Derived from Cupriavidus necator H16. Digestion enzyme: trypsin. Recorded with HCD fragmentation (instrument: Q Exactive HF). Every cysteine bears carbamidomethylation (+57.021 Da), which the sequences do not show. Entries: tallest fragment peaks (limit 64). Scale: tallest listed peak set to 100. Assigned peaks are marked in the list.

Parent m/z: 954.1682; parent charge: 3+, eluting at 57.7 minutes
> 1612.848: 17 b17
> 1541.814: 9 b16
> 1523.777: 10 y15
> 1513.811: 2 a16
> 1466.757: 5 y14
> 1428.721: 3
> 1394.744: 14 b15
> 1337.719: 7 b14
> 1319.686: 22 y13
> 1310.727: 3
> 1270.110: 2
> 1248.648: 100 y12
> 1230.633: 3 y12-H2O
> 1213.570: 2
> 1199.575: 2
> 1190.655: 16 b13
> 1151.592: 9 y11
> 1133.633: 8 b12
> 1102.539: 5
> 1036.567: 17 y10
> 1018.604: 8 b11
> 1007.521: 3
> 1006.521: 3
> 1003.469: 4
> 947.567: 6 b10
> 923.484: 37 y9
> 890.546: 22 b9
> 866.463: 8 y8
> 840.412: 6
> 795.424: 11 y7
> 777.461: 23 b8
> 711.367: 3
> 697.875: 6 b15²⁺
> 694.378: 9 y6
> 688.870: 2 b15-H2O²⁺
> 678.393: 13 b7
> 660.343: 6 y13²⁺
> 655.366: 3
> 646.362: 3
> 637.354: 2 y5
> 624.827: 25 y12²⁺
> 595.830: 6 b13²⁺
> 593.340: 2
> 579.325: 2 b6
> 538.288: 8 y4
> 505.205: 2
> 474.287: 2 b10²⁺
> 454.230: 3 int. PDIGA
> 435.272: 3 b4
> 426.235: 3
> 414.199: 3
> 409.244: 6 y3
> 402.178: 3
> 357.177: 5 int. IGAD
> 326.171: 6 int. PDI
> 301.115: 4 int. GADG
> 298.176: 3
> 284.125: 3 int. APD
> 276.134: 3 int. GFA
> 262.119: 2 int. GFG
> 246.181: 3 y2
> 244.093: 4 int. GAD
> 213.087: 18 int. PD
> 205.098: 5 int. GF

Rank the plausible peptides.
AILHSGVVIGADGFGFAPDIGATGVEYVK
Confidence: near certain, 99%

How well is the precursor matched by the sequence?
The error is +0.7 ppm, given a calculated m/z of 954.1675.

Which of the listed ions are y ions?
y2, y3, y4, y5, y6, y7, y8, y9, y10, y11, y12, y13, y14 and y15.

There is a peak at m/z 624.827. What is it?
That's y12²⁺ at m/z 624.827, in other words the last 12 residues (PDIGATGVEYVK), charge 2+.

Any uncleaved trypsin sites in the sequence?
No missed sites.